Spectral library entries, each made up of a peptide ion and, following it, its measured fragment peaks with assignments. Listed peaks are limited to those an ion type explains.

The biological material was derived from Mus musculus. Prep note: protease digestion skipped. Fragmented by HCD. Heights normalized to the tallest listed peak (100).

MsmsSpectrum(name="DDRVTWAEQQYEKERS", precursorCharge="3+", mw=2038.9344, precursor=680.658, mzs=np.array([101.07, 102.06, 106.05, 136.08, 159.09, 235.11, 391.20, 519.29, 587.28, 642.31, 648.33, 674.98, 773.36, 811.40, 844.40, 939.46, 973.44, 1101.50]), intensities=np.array([70, 100, 53, 81, 39, 62, 20, 32, 27, 44, 42, 39, 32, 70, 58, 31, 54, 19]), label=["Imm-Q", "Imm-E", "y1", "Imm-Y", "Imm-W", "b4-NH3++", "y3", "y4", "b5", "y15+++", "y5", "precursor-NH3+++", "b6", "y6", "b7", "y7", "b8", "b9"])
Assignment confidence: confident

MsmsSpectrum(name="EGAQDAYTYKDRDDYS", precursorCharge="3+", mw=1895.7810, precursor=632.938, mzs=np.array([101.07, 102.06, 106.05, 129.07, 136.08, 159.08, 169.06, 187.07, 200.10, 240.10, 244.09, 257.13, 269.11, 315.13, 368.16, 483.19, 531.23, 581.76, 655.27, 663.29, 698.81, 747.32, 756.32, 770.30, 811.84, 820.35, 855.87, 884.38, 898.39, 1061.46, 1162.50]), intensities=np.array([39, 28, 22, 18, 93, 16, 32, 28, 22, 28, 11, 50, 8, 11, 15, 19, 10, 24, 10, 35, 44, 10, 100, 17, 85, 24, 9, 11, 20, 21, 20]), label=["Imm-Q", "a1", "y1", "internal GA", "Imm-Y", "a2", "b2-H2O", "b2", "internal AQ", "b3-H2O", "internal QD", "internal GAQ", "y2", "internal AQD", "b4-H2O", "b5-H2O", "y8++", "y9++", "y5", "y10++", "y11++", "y12-H2O++", "y12++", "y6", "y13-NH3++", "y13++", "y14++", "y15++", "y7", "y8", "y9"])
Assignment confidence: confident

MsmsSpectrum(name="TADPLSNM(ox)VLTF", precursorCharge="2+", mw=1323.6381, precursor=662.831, mzs=np.array([104.05, 120.08, 145.10, 155.08, 166.09, 173.09, 249.12, 267.13, 288.12, 298.18, 349.12, 385.17, 448.19, 498.26, 559.26, 658.33, 846.37, 945.44]), intensities=np.array([6, 100, 22, 5, 40, 29, 10, 54, 22, 5, 7, 5, 5, 5, 6, 6, 13, 11]), label=["Imm-M", "Imm-F", "a2", "b2-H2O", "y1", "b2", "y2-H2O", "y2", "b3", "internal PLS", "internal SNM(ox)", "b4", "internal SNM(ox)V", "b5", "internal PLSNM(ox)", "internal PLSNM(ox)V", "b8", "b9"])
Assignment confidence: confident